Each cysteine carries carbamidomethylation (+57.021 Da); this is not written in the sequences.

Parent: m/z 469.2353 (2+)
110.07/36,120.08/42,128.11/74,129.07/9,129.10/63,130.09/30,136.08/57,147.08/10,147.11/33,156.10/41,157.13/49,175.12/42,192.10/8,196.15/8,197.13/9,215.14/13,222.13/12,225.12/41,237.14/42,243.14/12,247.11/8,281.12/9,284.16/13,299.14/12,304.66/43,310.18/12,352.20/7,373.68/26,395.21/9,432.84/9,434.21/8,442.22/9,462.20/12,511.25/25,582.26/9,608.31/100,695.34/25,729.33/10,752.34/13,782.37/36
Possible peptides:
* [+42.0106]-LSSPSNYK (prob. 99%)
Mods: acetylation on the N-terminus
Intensity explained: 61%
Protein match: Interferon-induced protein with tetratricopeptide repeats 5 (IFIT5, Q13325)
Observed mass: 936.456 Da
Residues the ladder does not order: S5-N6
Annotation:
110.07/36 (unassigned),120.08/42 (unassigned),128.11/74 (a1),129.07/9 (unassigned),129.10/63 (y1-H2O),130.09/30 (y1-NH3),136.08/57 (imm. Y),147.08/10 (unassigned),147.11/33 (y1),156.10/41 (b1),157.13/49 (unassigned),175.12/42 (unassigned),192.10/8 (unassigned),196.15/8 (unassigned),197.13/9 (unassigned),215.14/13 (a2),222.13/12 (unassigned),225.12/41 (b2-H2O),237.14/42 (unassigned),243.14/12 (b2),247.11/8 (unassigned),281.12/9 (PSN-H2O internal),284.16/13 (unassigned),299.14/12 (PSN internal),304.66/43 (y5^2),310.18/12 (y2),352.20/7 (unassigned),373.68/26 (unassigned),395.21/9 (unassigned),432.84/9 (unassigned),434.21/8 (unassigned),442.22/9 (unassigned),462.20/12 (unassigned),511.25/25 (y4),582.26/9 (unassigned),608.31/100 (y5),695.34/25 (y6),729.33/10 (unassigned),752.34/13 (unassigned),782.37/36 (y7)

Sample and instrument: Species sampled: Homo sapiens. The proteins had been digested by trypsin. The fragments were produced by HCD.